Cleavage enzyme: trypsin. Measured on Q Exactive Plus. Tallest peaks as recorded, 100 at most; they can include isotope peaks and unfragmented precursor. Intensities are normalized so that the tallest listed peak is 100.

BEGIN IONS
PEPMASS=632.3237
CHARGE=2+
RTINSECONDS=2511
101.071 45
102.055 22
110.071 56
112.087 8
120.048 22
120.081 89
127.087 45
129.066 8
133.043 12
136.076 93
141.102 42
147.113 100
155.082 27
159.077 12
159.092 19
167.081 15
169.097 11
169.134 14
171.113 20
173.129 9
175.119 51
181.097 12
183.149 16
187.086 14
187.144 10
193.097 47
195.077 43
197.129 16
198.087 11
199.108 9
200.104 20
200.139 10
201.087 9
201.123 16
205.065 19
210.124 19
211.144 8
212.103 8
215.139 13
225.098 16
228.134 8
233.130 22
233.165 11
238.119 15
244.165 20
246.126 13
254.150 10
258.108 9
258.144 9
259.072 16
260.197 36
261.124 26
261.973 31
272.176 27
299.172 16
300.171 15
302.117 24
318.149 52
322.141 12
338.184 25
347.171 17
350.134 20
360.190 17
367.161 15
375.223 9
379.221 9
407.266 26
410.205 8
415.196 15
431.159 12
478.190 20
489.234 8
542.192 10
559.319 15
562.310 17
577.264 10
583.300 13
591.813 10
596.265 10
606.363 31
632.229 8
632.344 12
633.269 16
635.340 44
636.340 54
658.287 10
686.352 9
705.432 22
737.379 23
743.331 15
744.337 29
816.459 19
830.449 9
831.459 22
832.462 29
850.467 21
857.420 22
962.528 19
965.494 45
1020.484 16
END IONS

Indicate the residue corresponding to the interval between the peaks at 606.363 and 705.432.
That is a gap of 99.069, so it matches valine (V) (residue mass 99.068).

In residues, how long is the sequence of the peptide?
10 residues.

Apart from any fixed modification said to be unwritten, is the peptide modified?
Yes, the following: an acetaldehyde adduct on the N-terminus and oxidation on M2.

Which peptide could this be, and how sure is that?
[Delta:H(2)C(2)]-QM[Oxidation]EQVAQFLK (probable, 90%)

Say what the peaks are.
147.11  y1 +K
260.20  y2 +L
407.27  y3 +F
606.36  y5 +AQ
705.43  y6 +V
962.53  y8 +EQ
155.08  b1 +[Delta:H(2)C(2)]-Q
302.12  b2 +M[Oxidation]
431.16  b3 +E
658.29  b5 +QV
816.46  y7-NH3
238.12  b2-CH4SO
367.16  b3-CH4SO
542.19  b4-NH3
127.09  a1
299.17  internal-QVA
347.17  internal-AQF
101.07  immonium Q
102.06  immonium E
120.08  immonium F

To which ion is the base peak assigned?
Assignment for m/z 147.113: y1, i.e. the last residue (K), charge 1+.

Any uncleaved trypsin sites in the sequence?
It has none.

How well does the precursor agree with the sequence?
By calculation the m/z is 632.3237, which means an error of 0.0 ppm.

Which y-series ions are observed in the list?
y1, y2, y3, y5, y6 and y8.